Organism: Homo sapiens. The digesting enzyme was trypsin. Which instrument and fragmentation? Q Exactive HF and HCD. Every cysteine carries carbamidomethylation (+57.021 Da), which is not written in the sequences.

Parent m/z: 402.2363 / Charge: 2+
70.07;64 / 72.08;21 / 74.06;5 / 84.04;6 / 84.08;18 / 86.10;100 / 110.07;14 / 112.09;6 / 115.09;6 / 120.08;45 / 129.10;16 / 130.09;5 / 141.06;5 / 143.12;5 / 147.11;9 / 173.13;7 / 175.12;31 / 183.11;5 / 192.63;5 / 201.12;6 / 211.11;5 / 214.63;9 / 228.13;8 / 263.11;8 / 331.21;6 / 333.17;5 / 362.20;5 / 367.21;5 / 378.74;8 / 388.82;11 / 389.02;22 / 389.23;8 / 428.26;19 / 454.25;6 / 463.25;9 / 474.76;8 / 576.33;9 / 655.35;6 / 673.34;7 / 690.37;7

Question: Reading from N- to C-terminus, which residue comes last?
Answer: The residue is lysine (K).

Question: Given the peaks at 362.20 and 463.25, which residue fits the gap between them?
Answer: Observed difference: 101.05. Matching residue: threonine (T). Residue mass: 101.05.

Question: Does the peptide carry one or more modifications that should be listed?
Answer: The answer is no.

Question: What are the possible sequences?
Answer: LNLTNTK
Confidence: confident, 99%

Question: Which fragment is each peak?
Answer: 74.06 (immonium T), 84.08 (immonium K-NH3), 86.10 (immonium L/I), 129.10 (y1-H2O), 130.09 (y1-NH3), 147.11 (y1), 211.11 (b2-NH3), 228.13 (b2), 362.20 (y3), 463.25 (y4), 576.33 (y5), 690.37 (y6)

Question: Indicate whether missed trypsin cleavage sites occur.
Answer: There are none.

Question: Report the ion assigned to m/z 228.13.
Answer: For m/z 228.13, the assignment is b2: the first 2 residues (LN), charge 1+.

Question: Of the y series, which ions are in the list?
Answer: y1, y3, y4, y5 and y6.

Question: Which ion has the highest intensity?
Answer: m/z 86.10 is assigned as immonium L/I, that is, the immonium ion of leucine or isoleucine.